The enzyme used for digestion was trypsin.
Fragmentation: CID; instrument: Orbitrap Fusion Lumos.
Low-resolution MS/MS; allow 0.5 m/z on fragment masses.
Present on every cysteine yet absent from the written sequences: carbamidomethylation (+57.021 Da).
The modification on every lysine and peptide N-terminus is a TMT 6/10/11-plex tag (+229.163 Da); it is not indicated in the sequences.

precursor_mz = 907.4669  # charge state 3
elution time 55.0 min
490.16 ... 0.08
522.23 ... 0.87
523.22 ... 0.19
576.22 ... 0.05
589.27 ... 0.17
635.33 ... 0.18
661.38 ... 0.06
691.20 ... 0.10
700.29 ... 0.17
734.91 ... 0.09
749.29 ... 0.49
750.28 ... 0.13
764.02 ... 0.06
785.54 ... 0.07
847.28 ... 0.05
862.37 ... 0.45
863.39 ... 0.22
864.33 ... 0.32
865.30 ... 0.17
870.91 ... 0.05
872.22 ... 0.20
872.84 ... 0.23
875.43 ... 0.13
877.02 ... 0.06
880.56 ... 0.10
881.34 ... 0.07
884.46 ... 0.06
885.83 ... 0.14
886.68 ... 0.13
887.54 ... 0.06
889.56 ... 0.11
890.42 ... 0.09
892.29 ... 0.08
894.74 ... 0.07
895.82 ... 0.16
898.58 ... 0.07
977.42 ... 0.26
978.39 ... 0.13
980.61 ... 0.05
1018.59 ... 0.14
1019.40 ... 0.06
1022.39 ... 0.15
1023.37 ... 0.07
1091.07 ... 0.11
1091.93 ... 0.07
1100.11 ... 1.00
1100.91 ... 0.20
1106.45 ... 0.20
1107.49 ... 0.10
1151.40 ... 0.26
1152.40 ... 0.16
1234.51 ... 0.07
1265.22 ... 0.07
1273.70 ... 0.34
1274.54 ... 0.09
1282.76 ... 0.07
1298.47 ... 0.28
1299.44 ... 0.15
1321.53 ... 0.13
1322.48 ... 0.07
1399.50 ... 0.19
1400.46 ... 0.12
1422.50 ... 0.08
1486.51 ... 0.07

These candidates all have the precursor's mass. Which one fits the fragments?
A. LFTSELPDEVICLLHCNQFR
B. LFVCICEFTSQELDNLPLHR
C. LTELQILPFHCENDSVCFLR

LFVCICEFTSQELDNLPLHR, option B. How many b and y ions match? 3 for A, 20 for B and 2 for C.

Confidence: 0.99
Ion assignments:
b2	490.16
y4	522.23
y4 iso1	523.22
b3	589.27
y5	635.33
y11^2	661.38
b10-18^2	734.91
y6 or b4	749.29
y13^2	785.54
y7-17	847.28
b5	862.37
b5 iso1	863.39
y7	864.33
y7 iso1	865.30
b12^2	872.84
y8	977.42
y8 iso1	978.39
b6	1022.39
b6 iso1	1023.37
b16-18^2	1091.07
b16^2	1100.11
y9	1106.45
y9 iso1	1107.49
b7	1151.40
b7 iso1	1152.40
y10	1234.51
b19^2	1273.70
b8	1298.47
b8 iso1	1299.44
y11	1321.53
y11 iso1	1322.48
b9	1399.50
b9 iso1	1400.46
y12	1422.50
b10	1486.51